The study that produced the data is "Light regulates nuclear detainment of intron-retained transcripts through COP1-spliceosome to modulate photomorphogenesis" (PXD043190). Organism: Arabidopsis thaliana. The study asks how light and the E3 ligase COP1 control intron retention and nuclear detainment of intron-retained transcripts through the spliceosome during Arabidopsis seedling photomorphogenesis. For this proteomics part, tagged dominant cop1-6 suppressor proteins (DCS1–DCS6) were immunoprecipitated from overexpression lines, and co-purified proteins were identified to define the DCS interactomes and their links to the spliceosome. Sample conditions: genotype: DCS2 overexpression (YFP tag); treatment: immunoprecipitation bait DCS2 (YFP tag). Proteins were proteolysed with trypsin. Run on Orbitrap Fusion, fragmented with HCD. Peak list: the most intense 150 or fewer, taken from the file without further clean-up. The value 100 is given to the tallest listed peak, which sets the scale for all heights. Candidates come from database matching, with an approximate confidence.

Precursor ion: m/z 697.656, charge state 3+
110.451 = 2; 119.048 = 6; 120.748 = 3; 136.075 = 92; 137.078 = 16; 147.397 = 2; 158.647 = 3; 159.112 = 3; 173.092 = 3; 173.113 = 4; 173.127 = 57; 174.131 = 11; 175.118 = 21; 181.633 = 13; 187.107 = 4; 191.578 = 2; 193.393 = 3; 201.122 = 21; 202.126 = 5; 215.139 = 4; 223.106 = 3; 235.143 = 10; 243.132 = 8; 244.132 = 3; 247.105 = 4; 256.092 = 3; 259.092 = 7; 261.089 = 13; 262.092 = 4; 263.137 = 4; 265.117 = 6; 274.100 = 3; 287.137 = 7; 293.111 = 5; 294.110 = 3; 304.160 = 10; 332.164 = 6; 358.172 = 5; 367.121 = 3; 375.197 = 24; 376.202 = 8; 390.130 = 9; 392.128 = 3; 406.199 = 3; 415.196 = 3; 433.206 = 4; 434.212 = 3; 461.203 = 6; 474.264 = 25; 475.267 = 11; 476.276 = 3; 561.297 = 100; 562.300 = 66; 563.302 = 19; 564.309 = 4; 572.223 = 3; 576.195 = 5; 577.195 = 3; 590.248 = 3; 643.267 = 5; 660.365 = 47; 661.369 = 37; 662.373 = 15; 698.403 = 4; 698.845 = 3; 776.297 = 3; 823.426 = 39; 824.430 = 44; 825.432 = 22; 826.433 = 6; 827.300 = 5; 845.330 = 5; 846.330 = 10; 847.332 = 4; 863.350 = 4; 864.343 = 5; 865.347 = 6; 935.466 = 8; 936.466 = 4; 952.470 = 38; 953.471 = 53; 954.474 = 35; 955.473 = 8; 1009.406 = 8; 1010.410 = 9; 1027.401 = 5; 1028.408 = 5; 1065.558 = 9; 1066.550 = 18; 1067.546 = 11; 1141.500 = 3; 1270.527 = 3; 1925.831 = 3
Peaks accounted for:
175.118	y1 +R
304.160	y2 +E
375.197	y3 +A
474.264	y4 +V
561.297	y5 +S
660.365	y6 +V
823.426	y7 +Y
952.470	y8 +E
1065.558	y9 +I
201.122	b2 +SI
332.164	b3 +M
461.203	b4 +E
590.248	b5 +E
863.350	b8 +ADS
287.137	y2-NH3
358.172	y3-NH3
643.267	b6-H2O
845.330	b8-H2O
173.127	a2
159.112	VS-CO internal
187.107	VS internal
215.139	IE-CO internal
235.143	YV-CO internal
243.132	IE internal
256.092	ADS-H2O internal
259.092	EE internal
261.089	ME internal
263.137	YV internal
265.117	EY-CO internal
274.100	ADS internal
293.111	EY internal
390.130	MEE internal
406.199	YIE internal
136.075	imm(Y)
137.078	imm(Y) M+1
174.131	a2 M+1
202.126	b2 M+1
262.092	ME internal M+1
376.202	y3 M+1
475.267	y4 M+1
562.300	y5 M+1
563.302	y5 M+2
564.309	y5 M+3
661.369	y6 M+1
662.373	y6 M+2
Candidates:
1. SIMEEADSYIEYVSVAER 0.99
Modified residues: none | Molecular formula: C90H139N21O34S | Calculated monoisotopic mass: 2089.9514 Da | Backbone bonds with an ion: 14 of 17 | From protein: DEAD-box ATP-dependent RNA helicase 35 (RH35, Q9LU46) | Residues: 3-20 | Observed mass: 2089.946 Da | Peptide ends: one end was not made by the enzyme | Stretches of unproven order: S1-I2, A6-S8